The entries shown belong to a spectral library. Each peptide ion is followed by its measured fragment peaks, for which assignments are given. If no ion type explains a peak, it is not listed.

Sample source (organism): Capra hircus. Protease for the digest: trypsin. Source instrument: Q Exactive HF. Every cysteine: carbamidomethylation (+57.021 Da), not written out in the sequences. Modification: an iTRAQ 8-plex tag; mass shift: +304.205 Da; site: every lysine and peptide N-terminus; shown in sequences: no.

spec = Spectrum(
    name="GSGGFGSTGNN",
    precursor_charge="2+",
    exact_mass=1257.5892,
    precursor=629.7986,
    mz_array=[133.061, 159.077, 230.078, 247.105, 287.100, 362.231, 431.251, 449.262, 506.286, 535.311, 563.304, 682.381, 710.374, 767.395, 826.437, 836.418, 854.423],
    intensity_array=[511, 162, 133, 143, 115, 271, 118, 200, 167, 98, 999, 463, 447, 485, 186, 290, 226],
    ann=["y1", "int TG", "y2-NH3", "y2", "y3-NH3", "b1", "b2-H2O", "b2", "b3", "a4", "b4", "a5", "b5", "b6", "a7", "b7-H2O", "b7"]
)
Probability correct: 99%

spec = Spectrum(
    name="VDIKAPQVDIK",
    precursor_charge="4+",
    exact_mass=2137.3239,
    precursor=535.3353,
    mz_array=[101.071, 169.097, 198.124, 226.119, 305.208, 404.277, 440.214, 451.314, 519.302, 532.845, 564.398, 568.363, 604.389, 632.388, 661.413, 679.425, 680.920, 760.479, 778.492, 787.968],
    intensity_array=[99, 52, 141, 591, 438, 373, 210, 876, 952, 999, 270, 595, 46, 157, 97, 227, 97, 165, 120, 41],
    ann=["immonium Q", "int AP", "int PQ-CO", "int PQ", "cleaved tag", "b1", "int PQVD", "y1", "b2", "b4++", "y2", "b5++", "a3", "b3", "y3-H2O", "y3", "b7++", "y4-H2O", "y4", "b9++"]
)
Probability correct: 99%

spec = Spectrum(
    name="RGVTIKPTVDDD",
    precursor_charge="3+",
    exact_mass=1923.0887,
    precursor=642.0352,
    mz_array=[134.044, 231.061, 249.072, 359.728, 416.269, 461.306, 600.374, 623.904, 632.417, 661.269, 700.437, 701.429, 718.448],
    intensity_array=[184, 324, 254, 267, 260, 214, 196, 240, 999, 230, 223, 197, 210],
    ann=["y1", "y2-H2O", "y2", "b4++", "b5++", "b1", "b3-NH3", "b6-NH3++", "b6++", "y6", "b4-H2O", "b4-NH3", "b4"]
)
Probability correct: 99%

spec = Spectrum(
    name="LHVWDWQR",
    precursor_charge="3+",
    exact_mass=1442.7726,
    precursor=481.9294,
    mz_array=[101.071, 110.071, 112.087, 158.093, 159.092, 175.119, 209.140, 237.134, 274.119, 278.180, 286.152, 302.114, 303.177, 315.146, 390.298, 401.184, 418.293, 472.232, 489.258, 527.357, 555.351, 587.260, 604.284, 773.338, 790.363, 889.433],
    intensity_array=[15, 999, 15, 21, 169, 135, 49, 20, 23, 97, 55, 52, 25, 19, 73, 20, 510, 26, 214, 50, 65, 16, 77, 13, 162, 57],
    ann=["immonium Q", "immonium H", "immonium R-NH3", "y1-NH3", "immonium W", "y1", "int HV-CO", "int HV", "int WD-CO", "b2++", "y2-NH3", "int WD", "y2", "int WQ", "a1", "int VWD", "b1", "y3-NH3", "y3", "a2", "b2", "y4-NH3", "y4", "y5-NH3", "y5", "y6"]
)
Probability correct: 99%

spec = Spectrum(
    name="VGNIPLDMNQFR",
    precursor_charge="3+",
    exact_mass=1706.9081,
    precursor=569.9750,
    mz_array=[101.071, 104.053, 158.093, 175.119, 183.150, 211.145, 246.092, 326.172, 376.288, 404.279, 433.220, 461.295, 547.347, 564.292, 575.341, 660.430, 688.423, 695.326, 810.353, 923.437, 1003.467, 1020.497],
    intensity_array=[70, 87, 72, 167, 240, 45, 36, 132, 59, 379, 36, 193, 145, 62, 999, 94, 116, 270, 269, 192, 43, 317],
    ann=["immonium Q", "immonium M", "y1-NH3", "y1", "int IP-CO", "int IP", "int MN", "int PLD", "a1", "b1", "y3-NH3", "b2", "a3", "y4", "b3", "a4", "b4", "y5", "y6", "y7", "y8-NH3", "y8"]
)
Probability correct: 99%